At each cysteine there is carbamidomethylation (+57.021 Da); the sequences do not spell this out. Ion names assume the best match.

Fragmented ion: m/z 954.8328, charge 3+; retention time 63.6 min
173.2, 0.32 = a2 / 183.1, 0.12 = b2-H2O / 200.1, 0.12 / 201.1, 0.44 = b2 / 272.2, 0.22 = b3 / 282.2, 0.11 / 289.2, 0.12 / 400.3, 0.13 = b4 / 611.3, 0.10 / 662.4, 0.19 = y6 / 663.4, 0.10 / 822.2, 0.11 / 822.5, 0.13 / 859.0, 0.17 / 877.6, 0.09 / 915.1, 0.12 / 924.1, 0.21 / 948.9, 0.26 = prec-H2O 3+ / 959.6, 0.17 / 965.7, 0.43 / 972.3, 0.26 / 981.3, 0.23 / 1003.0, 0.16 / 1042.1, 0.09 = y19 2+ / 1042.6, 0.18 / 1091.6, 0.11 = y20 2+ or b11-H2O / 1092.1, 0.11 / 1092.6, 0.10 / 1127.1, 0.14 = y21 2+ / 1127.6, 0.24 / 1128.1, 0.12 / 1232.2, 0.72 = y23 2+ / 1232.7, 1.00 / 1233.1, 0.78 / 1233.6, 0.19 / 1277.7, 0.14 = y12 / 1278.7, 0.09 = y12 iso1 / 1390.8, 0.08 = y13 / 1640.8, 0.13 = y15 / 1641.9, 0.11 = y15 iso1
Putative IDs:
- SLAQPIAVDDVISYLAESLSKPETMGK - 90%
Chemical formula: C126H208N30O43S
Error: +1.2 ppm
Organism: Nitrosopumilus maritimus
Observed mass: 2861.477 Da

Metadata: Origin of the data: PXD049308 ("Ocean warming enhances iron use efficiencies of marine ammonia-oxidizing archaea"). Sample source (organism): Nitrosopumilus maritimus SCM1. Digest: trypsin. Instrument: Orbitrap Fusion. Fragment m/z values are accurate only to about 0.5.